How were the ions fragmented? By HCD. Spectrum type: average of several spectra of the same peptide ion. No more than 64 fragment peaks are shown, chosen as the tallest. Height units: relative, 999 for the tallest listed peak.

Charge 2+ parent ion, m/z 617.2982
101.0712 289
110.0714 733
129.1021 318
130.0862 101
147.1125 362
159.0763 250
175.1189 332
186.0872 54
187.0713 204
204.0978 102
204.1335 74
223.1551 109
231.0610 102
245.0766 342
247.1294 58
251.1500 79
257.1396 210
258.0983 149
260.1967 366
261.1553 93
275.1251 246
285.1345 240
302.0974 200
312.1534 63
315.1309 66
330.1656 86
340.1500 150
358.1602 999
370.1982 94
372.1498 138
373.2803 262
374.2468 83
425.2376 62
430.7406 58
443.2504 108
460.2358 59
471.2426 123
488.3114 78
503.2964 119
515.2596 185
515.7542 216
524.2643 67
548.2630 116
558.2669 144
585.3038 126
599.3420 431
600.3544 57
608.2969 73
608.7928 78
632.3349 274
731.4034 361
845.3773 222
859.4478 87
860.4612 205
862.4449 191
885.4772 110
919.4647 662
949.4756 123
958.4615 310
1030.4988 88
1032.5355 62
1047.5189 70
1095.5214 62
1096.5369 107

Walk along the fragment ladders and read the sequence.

Precursor (2+) at m/z 617.2982: neutral mass 1232.582 Da.

y series, read from the C-terminus, beginning at water plus a proton (19.018):
y1 175.1189: +156.1011 = R
y3 374.2468: +199.1279 = a gap that may be A + K (this step gives no order)
y4 503.2964: +129.0496 = E
y5 632.3349: +129.0385 = E
y6 731.4034: +99.0685 = V
y7 862.4449: +131.0415 = M
y8 919.4647: +57.0198 = G
y9 1047.5189: +128.0542 = Q
From the last y ion to the intact peptide (MH+): 186.07 = a gap that may be W, or A + D, or E + G (this step gives no order)

b series, read from the N-terminus, beginning at a proton (1.007):
b(n) 187.0713: +186.0640 = a gap that may be W, or A + D, or E + G (this step gives no order)
b(n) 315.1309: +128.0596 = Q
b(n) 372.1498: +57.0189 = G

What the steps support is [186.0640 Da]QGMVEE[199.1279 Da]R; they leave the rest open.

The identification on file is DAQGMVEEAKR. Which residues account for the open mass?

DA accounts for the 186.0640 gap (calc. 186.064).
AK accounts for the 199.1279 gap (calc. 199.132).
Total: 1232.582 Da calculated, 1232.582 Da from the precursor.

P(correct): 99%
Fragment annotation:
  175.1189 y1 +R
  374.2468 y3 +AK
  503.2964 y4 +E
  632.3349 y5 +E
  731.4034 y6 +V
  862.4449 y7 +M
  919.4647 y8 +G
  460.2358 y8++
  1047.5189 y9 +Q
  524.2643 y9++
  187.0713 b2 +DA
  315.1309 b3 +Q
  372.1498 b4 +G
  1030.4988 y9-NH3
  515.2596 y9-H2O++
  515.7542 y9-NH3++
  159.0763 a2
  608.2969 precursor-H2O++
  340.1500 VEE-H2O internal
  358.1602 VEE internal
  101.0712 imm Q
  608.7928 precursor-H2O++ isotope